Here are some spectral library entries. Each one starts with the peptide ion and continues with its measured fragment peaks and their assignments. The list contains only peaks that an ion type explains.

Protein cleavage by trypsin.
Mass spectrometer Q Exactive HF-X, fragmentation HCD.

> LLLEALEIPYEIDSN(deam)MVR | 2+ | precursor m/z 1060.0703
175.122 7 y1
227.179 11 b2
243.137 13 internal LE
274.192 5 y2
314.178 14 internal LEA
340.264 8 b3
405.232 24 y3
427.262 17 internal LLEA
469.308 7 b4
540.343 20 b5
607.297 18 y5
782.469 24 b7
1224.572 100 y10
1337.645 20 y11
1466.691 15 y12
1579.788 10 y13
Estimated probability: 0.98

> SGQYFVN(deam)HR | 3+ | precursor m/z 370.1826
101.073 17 imm Q
110.073 4 imm H
112.088 2 imm R-17
117.068 15 a2
120.083 49 imm F
136.078 25 imm Y
145.063 19 b2
156.595 4 y2^2
157.110 2 y1-18
158.095 2 y1-17
175.121 19 y1
186.090 14 internal GQ
214.109 4 y3^2
255.112 2 b3-18
263.643 4 y4^2
273.123 14 b3
283.147 18 internal YF-28
294.172 4 y2-18
311.142 7 internal YF
312.182 100 y2
337.178 3 y5^2
349.155 3 internal GQY
408.191 3 a4
409.200 4 y3-18
418.712 2 y6^2
427.211 34 y3
436.188 6 b4
474.231 4 y7-17^2
508.272 3 y4-18
526.280 20 y4
673.352 10 y5
836.418 4 y6
Estimated probability: 0.99